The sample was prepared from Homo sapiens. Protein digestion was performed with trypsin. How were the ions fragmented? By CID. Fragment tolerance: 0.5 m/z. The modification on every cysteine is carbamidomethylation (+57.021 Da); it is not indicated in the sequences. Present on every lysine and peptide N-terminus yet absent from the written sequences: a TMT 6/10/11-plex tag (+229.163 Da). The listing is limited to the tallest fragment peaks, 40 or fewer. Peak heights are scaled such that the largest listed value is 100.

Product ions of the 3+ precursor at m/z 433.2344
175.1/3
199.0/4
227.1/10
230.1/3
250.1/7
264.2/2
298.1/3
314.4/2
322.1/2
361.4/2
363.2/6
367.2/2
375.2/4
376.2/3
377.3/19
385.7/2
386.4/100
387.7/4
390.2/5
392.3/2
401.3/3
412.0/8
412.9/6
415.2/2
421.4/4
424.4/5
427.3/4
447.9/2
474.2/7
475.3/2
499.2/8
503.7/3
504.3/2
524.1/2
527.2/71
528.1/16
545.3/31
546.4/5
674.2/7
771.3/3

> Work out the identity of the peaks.
175.1 -> y1 | 375.2 -> y3 | 474.2 -> y4 | 545.3 -> y5 | 771.3 -> y7 | 386.4 -> y7(2+) | 390.2 -> b1 | 527.2 -> b2 | 499.2 -> a2 | 377.3 -> b4(2+) or y7-H2O(2+) | 475.3 -> y4 M+1 | 528.1 -> b2 M+1 | 546.4 -> y5 M+1

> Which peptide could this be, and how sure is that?
CHPEAVTVR - confident

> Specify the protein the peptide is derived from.
Tyrosine-protein phosphatase non-receptor type 13 (PTPN13, Q12923), residues 324 to 332.

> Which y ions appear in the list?
y1, y3, y4, y5 and y7.